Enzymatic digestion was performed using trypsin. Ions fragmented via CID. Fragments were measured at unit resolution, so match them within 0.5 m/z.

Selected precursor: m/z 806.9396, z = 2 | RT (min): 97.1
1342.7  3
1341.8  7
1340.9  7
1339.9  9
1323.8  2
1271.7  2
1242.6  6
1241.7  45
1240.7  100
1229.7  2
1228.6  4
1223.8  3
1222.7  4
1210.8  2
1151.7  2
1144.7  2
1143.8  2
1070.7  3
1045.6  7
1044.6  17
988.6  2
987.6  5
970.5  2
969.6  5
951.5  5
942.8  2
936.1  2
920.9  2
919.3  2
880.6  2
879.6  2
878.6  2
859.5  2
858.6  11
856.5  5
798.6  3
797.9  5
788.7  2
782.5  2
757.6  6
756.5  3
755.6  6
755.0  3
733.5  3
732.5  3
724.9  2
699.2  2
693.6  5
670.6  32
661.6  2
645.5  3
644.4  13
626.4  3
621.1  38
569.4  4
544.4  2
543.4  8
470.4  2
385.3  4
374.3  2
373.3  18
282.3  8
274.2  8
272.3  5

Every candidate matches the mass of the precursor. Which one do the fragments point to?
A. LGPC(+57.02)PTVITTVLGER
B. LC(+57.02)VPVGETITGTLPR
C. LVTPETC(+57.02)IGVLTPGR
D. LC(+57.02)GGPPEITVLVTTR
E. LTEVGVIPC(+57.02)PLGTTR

B, i.e. LC(+57.02)VPVGETITGTLPR.

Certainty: 99%
Fragment matches:
272.3 → y2
385.3 → y3
543.4 → y5
644.4 → y6
757.6 → y7
858.6 → y8
987.6 → y9
1044.6 → y10
1240.7 → y12
621.1 → y12^2+
1339.9 → y13
670.6 → y13^2+
274.2 → b2
373.3 → b3
470.4 → b4
569.4 → b5
755.6 → b7
856.5 → b8
1070.7 → b10
1228.6 → b12
1341.8 → b13
1222.7 → y12-H2O
951.5 → b9-H2O
1210.8 → b12-H2O
1323.8 → b13-H2O
374.3 → b3 13C
544.4 → y5 13C
645.5 → y6 13C
756.5 → b7 13C
859.5 → y8 13C
988.6 → y9 13C
1045.6 → y10 13C
1229.7 → b12 13C
1241.7 → y12 13C
1340.9 → y13 13C
1342.7 → b13 13C